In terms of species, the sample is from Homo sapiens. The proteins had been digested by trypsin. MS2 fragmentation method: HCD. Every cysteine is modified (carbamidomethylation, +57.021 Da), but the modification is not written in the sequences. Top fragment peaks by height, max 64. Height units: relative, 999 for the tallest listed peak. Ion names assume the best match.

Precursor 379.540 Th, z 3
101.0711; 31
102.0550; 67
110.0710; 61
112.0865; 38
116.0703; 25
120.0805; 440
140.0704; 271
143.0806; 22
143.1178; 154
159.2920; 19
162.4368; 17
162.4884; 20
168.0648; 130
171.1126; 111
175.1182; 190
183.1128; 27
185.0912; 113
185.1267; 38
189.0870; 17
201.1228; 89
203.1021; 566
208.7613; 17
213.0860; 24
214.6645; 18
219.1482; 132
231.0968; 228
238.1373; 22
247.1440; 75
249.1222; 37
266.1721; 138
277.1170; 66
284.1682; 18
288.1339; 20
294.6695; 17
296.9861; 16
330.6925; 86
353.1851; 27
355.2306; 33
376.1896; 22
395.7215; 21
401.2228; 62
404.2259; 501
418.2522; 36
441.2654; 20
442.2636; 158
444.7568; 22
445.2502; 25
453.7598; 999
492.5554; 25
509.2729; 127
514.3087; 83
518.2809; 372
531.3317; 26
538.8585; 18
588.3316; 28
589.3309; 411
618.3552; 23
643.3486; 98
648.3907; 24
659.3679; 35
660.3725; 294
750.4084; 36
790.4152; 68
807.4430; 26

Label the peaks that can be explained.
y7^2+: 453.7598
a2: 203.1021
y6^2+: 404.2259
imm(F): 120.0805
y8^2+: 518.2809
y5: 660.3725
b2: 231.0968
y1: 175.1182
y4^2+: 266.1721
internal VF-CO: 219.1482
y8-H2O^2+: 509.2729
y5-NH3: 643.3486
internal IS: 201.1228
y5^2+: 330.6925
y4-NH3: 514.3087
internal VF: 247.1440
y6-NH3: 790.4152
imm(E): 102.0550
internal FE: 277.1170
y3-NH3: 401.2228
imm(R-NH3): 112.0865
internal FE-CO: 249.1222
y3: 418.2522
internal IS-H2O: 183.1128
y6: 807.4430
y4: 531.3317
y7-NH3^2+: 445.2502
b2-H2O: 213.0860
y7-H2O^2+: 444.7568

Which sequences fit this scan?
TEVFEISRR
How sure: 99%

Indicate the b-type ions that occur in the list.
b2.

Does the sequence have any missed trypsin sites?
1 skipped, after R8.

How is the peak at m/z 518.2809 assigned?
m/z 518.2809 is identified as y8^2+, representing the last 8 residues (EVFEISRR), charge 2+.

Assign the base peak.
The ion at m/z 453.7598 is y7^2+, corresponding to the last 7 residues (VFEISRR), charge 2+.